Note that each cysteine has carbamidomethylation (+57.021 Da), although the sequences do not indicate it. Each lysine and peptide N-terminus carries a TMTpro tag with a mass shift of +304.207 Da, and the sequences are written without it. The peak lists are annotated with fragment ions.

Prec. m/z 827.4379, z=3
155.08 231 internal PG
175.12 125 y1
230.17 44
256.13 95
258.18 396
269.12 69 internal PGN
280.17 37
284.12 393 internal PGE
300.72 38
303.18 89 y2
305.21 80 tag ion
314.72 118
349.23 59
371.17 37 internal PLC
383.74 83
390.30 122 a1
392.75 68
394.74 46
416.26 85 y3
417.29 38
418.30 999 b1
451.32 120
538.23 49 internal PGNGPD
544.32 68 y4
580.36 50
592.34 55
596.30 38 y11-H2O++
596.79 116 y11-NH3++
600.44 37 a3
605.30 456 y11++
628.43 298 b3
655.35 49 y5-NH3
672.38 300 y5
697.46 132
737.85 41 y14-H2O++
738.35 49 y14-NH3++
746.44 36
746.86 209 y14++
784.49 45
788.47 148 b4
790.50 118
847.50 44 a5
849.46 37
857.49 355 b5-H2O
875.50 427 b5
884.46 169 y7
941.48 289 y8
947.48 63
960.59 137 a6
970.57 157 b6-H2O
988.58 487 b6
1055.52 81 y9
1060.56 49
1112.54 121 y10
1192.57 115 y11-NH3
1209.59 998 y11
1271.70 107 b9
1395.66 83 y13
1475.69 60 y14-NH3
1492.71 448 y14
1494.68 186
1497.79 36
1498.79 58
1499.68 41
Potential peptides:
1. LPLCSLPGEPGNGPDQQLQR [99%]
Formula: C100[13C]7H175N29[15N]2O34S
Calculated mass: 2479.2814 Da
Mass error: +4.2 ppm
Bonds covered: 16 of 19
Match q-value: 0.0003
Observed mass: 2479.292 Da
Residues the ladder does not order: P2-L3, G8-E9, P14-D15

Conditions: Sample species: Homo sapiens. The proteins were cleaved with trypsin. Spectra from Orbitrap Fusion Lumos, fragmentation method HCD.